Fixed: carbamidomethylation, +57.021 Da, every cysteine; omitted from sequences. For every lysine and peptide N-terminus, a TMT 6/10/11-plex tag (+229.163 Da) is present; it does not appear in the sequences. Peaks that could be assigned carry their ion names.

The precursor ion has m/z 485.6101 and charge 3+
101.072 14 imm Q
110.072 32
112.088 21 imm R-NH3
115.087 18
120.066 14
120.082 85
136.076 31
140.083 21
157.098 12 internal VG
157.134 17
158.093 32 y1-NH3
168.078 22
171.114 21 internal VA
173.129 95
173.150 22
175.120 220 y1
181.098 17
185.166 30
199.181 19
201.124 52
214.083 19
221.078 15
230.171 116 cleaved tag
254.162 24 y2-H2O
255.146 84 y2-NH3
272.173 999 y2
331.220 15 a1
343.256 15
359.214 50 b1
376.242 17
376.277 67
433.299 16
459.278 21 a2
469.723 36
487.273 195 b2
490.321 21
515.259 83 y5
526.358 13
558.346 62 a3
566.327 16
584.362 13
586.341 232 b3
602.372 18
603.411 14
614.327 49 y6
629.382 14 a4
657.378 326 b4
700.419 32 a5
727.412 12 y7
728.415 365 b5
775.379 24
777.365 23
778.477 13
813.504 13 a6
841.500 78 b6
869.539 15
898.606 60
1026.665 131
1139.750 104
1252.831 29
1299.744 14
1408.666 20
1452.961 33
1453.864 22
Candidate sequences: {"EQVAALVGADPR": "99%"}
PTMs: only the fixed ones | Formula: C60[13C]4H108N17[15N]O20 | Theoretical neutral mass: 1453.8092 Da | Precursor neutral mass: 1453.808 Da | Residues the ladder does not order: G8-D10

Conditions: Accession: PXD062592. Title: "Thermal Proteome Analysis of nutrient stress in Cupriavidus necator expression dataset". Sample from Cupriavidus necator H16. Conditions of this sample: strain: H16; material: cells. Protease: trypsin. The spectra were recorded on Q Exactive. Peaks come from MaxQuant's processed lists, in which most multiply charged fragments are given as 1+.